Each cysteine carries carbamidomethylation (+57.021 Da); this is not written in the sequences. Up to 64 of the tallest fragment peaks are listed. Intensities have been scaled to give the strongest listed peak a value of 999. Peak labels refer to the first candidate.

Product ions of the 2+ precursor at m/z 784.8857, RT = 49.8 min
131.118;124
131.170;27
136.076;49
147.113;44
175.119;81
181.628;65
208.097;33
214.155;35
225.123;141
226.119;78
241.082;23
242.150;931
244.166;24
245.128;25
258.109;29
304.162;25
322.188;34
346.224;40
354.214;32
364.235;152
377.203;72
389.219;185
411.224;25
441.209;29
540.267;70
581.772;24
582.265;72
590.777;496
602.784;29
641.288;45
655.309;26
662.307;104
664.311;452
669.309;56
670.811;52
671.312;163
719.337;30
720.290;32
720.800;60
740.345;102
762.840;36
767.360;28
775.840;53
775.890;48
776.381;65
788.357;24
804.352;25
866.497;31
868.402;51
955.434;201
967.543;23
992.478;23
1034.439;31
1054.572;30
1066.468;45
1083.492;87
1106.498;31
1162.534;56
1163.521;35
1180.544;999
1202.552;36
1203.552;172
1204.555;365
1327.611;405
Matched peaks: y_1 = 147.113, y_3 = 377.203, y_4 = 540.267, y_5 = 669.309, y_6 = 740.345, y_7 = 868.402, y_8 = 955.434, y_9 = 1083.492, y_10 = 1180.544, y_10++ = 590.777, y_11 = 1327.611, y_11++ = 664.311, b_2 = 242.150, b_3 = 389.219, y_9-NH3 = 1066.468, y_10-H2O = 1162.534, y_10-NH3 = 1163.521, y_10-H2O++ = 581.772, y_10-NH3++ = 582.265, y_11-H2O++ = 655.309, y_12-H2O++ = 719.337, b_2-NH3 = 225.123, a_2 = 214.155, internal-PQ = 226.119, internal-FP = 245.128, internal-PQSQ = 441.209, internal-PQSQAE = 641.288, Imm-Y = 136.076
Candidate peptides:
* LQFPQSQAEYTEK [0.99]
Modified residues: none | Chemical formula: C70H105N17O24 | Calculated mass: 1567.7518 Da | Precursor mass error: +3.2 ppm | Backbone bonds with an ion: 10 of 12 | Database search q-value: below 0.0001 | Measured neutral mass: 1567.757 Da | Residues the ladder does not order: L1-Q2, T11-E12

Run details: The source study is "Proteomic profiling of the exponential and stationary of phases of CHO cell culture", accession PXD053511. Taxonomy: Cricetulus griseus. The peptides come from proteins digested with trypsin. Instrument: Orbitrap Eclipse; fragmentation: HCD.